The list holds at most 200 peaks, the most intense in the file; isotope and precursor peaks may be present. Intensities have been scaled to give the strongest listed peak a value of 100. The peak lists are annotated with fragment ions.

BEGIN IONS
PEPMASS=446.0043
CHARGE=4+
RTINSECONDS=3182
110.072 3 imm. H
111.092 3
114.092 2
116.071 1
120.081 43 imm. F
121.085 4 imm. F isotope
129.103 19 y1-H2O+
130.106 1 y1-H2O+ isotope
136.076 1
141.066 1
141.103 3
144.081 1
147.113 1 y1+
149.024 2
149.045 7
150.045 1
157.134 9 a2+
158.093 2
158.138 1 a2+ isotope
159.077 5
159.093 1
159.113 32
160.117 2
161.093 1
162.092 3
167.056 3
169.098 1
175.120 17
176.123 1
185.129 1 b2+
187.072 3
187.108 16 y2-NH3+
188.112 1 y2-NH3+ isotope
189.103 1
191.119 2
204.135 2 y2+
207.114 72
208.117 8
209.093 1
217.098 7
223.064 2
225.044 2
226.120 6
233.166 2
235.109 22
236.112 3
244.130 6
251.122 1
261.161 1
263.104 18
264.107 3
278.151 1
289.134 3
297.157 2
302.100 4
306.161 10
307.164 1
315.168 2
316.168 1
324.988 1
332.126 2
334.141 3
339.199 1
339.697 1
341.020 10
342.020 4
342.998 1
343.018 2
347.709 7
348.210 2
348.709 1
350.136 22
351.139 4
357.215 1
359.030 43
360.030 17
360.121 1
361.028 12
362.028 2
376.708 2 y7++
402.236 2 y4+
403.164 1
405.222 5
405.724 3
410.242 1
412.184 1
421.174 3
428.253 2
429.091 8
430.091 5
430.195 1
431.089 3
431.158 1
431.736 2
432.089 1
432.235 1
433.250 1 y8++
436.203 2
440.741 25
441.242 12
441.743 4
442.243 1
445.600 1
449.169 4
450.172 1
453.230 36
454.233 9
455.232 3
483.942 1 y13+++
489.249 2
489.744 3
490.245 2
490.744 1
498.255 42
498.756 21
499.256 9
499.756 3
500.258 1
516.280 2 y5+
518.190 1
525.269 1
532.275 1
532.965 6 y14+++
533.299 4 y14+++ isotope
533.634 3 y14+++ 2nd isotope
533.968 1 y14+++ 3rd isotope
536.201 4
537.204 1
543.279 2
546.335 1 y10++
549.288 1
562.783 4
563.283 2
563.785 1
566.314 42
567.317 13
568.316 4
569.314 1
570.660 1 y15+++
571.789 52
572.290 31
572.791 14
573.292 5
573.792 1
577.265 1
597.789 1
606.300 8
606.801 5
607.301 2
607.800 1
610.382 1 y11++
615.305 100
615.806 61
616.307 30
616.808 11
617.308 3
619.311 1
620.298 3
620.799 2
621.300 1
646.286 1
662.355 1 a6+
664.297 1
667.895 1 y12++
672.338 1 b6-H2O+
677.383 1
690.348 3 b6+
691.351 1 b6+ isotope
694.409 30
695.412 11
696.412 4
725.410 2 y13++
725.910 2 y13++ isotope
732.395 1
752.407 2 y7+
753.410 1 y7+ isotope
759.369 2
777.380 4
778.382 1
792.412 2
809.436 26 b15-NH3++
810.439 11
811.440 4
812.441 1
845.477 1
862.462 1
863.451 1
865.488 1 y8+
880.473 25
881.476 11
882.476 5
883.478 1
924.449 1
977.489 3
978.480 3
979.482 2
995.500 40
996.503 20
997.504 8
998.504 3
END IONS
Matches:
#1 ALFDDKLILHVNPTGK (confidence 0.90)
Mods: none
Precursor mass error: -0.1 ppm
Backbone bonds with an ion: 12 of 15
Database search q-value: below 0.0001
Observed mass: 1779.988 Da
Order not shown by the fragments: H10-V11, P13-T14

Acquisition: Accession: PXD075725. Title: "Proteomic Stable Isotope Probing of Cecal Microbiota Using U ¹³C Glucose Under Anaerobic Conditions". Proteomic stable isotope probing was used to identify active members of mouse cecal microbiota that assimilate carbon from glucose. Cecal microbiota were incubated anaerobically in deoxygenated M9 medium with 100% U-13C glucose, and proteins were analysed by metaproteomics to measure 13C incorporation. Sample conditions: organism: mouse cecal microbiota; treatment: 100% U-13C glucose labelling; medium: deoxygenated M9 medium with 0.3 g/L sodium thioglycolate; setting: anaerobic incubation. Digestion protease: trypsin. Setup: Orbitrap Fusion Lumos, HCD.